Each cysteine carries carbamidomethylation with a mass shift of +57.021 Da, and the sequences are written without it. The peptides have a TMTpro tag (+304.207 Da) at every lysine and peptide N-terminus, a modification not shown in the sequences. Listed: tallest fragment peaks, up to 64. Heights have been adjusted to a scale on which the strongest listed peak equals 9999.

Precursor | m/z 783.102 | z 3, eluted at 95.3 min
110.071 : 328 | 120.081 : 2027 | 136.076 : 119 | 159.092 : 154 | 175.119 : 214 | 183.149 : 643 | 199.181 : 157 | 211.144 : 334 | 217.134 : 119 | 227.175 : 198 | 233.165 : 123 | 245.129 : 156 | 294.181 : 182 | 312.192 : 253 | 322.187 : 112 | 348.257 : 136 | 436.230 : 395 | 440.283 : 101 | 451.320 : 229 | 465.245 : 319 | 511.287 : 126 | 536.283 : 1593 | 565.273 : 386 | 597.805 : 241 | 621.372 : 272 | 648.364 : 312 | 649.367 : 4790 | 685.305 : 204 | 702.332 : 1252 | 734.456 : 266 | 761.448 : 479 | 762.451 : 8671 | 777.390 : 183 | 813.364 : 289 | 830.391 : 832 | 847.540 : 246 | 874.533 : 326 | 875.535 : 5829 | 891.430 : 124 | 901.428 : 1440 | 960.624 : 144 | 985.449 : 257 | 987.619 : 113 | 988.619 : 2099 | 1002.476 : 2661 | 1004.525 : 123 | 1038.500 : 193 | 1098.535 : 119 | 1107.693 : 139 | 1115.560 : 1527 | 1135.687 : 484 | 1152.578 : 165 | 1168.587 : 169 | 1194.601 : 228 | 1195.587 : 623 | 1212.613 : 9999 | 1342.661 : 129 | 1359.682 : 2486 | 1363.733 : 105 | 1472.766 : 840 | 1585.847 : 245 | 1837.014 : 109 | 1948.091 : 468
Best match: CALLLLFPLTAQHENFR - 99%
Modified residues: only the fixed ones | Calculated monoisotopic mass: 2346.2843 Da | Bond coverage: 16 of 16 | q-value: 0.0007 | From protein: Ubiquitin carboxyl-terminal hydrolase isozyme L1 (Uchl1, Q00981) | Precursor neutral mass: 2346.284 Da | Specificity: one end was not made by the enzyme | Order not fixed by the main ion series: none
Peak labels: [(175.119, "y1 +R"), (322.187, "y2 +F"), (436.230, "y3 +N"), (565.273, "y4 +E"), (702.332, "y5 +H"), (830.391, "y6 +Q"), (901.428, "y7 +A"), (1002.476, "y8 +T"), (1115.560, "y9 +L"), (1212.613, "y10 +P"), (1359.682, "y11 +F"), (1472.766, "y12 +L"), (1585.847, "y13 +L"), (465.245, "b1 +C"), (536.283, "b2 +A"), (649.367, "b3 +L"), (762.451, "b4 +L"), (875.535, "b5 +L"), (988.619, "b6 +L"), (1135.687, "b7 +F"), (685.305, "y5-NH3"), (813.364, "y6-NH3"), (985.449, "y8-NH3"), (1098.535, "y9-NH3"), (1194.601, "y10-H2O"), (1195.587, "y10-NH3"), (597.805, "y10-H2O 2+"), (1342.661, "y11-NH3"), (621.372, "a3"), (734.456, "a4"), (847.540, "a5"), (960.624, "a6"), (1107.693, "a7"), (183.149, "PL-CO internal"), (199.181, "LL-CO internal"), (211.144, "PL internal"), (217.134, "FP-CO internal"), (227.175, "LL internal"), (245.129, "FP internal"), (294.181, "PLT-H2O internal"), (312.192, "PLT internal"), (511.287, "PLTAQ internal"), (110.071, "immonium H"), (120.081, "immonium F")]

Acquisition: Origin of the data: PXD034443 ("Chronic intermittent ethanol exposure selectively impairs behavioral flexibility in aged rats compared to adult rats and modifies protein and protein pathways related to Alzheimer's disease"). The sample was obtained from Rattus norvegicus. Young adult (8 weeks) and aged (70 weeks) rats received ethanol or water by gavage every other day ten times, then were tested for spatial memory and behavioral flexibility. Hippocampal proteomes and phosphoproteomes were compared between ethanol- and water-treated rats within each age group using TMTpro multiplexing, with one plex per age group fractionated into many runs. The sample: material: hippocampus; time: aged (70 weeks old at start); tmt mix: ethanol gavage and water gavage rats; fraction: 6. Proteins were digested with trypsin. Spectrometer: Q Exactive HF.